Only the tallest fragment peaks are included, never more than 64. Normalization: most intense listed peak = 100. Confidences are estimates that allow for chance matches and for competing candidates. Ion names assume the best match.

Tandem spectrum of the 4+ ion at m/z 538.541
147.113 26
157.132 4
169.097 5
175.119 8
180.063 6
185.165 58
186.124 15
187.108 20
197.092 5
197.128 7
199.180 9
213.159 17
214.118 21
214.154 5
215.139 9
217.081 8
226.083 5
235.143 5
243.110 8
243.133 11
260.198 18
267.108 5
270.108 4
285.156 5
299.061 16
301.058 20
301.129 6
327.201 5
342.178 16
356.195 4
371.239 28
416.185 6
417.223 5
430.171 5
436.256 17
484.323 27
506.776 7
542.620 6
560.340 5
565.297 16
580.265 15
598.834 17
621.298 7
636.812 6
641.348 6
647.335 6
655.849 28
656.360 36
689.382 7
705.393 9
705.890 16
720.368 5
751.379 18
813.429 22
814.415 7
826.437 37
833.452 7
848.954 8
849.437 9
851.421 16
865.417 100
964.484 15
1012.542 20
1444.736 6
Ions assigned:
y1 147.11
a2 186.12
b2-NH3 197.09
b2 214.12
y4-NH3++ 215.14
y2 260.20
int. VNA 285.16
b3 342.18
int. NQL 356.20
y8++ 506.78
y14+++ 542.62
y5 560.34
y10++ 598.83
y11-NH3++ 647.34
y11++ 655.85
y6 689.38
y12++ 705.39
y14++ 813.43
y7 826.44
y15++ 848.95
y8 1012.54
b13-H2O 1444.74
Ranked matches:
1. VNQLASEVNALK[+58.0055]HENSVLK 0.75
2. none of these 0.25
Precursor neutral mass: 2150.135 Da

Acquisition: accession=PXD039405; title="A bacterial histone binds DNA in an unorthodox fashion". Digestion was done with trypsin. Fragmentation = HCD.